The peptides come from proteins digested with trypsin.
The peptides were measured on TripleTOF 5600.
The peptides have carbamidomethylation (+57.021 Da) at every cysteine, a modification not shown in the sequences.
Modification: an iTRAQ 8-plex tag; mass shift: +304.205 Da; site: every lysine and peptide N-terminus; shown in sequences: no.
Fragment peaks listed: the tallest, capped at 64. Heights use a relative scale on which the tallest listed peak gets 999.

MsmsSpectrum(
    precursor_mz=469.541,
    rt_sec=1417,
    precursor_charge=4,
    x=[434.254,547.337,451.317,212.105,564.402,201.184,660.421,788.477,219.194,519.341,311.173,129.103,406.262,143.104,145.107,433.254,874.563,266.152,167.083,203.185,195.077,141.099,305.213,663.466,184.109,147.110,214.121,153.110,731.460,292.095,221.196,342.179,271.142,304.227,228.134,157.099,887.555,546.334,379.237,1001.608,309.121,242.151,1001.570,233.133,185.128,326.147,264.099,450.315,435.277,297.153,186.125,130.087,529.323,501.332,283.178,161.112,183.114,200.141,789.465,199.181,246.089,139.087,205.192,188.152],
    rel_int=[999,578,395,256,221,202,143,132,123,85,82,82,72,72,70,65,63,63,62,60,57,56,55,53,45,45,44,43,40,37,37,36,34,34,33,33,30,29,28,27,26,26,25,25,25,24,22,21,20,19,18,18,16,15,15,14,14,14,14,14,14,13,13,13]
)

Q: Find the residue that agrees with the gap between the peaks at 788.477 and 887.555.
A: It works out to 99.078, which fits valine (V) (residue mass 99.068).

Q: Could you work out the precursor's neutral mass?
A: 1874.135 Da, the result of (m/z minus 1.00728) times 4.

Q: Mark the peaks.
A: 451.317 y(1) +K, 564.402 y(2) +I, 663.466 y(3) +V, 874.563 y(5) +PN, 434.254 b(1) +E, 547.337 b(2) +I, 660.421 b(3) +I, 731.460 b(4) +A, 788.477 b(5) +G, 887.555 b(6) +V, 529.323 b(2)-H2O, 406.262 a(1), 519.341 a(2), 185.128 IA internal, 228.134 AGV internal, 242.151 IAG internal, 311.173 VNP internal, 326.147 NPN internal, 342.179 AGVN internal, 305.213 whole tag

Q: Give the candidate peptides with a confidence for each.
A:
- EIIAGVNPNVIK (firm)

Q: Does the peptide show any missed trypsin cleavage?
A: Zero.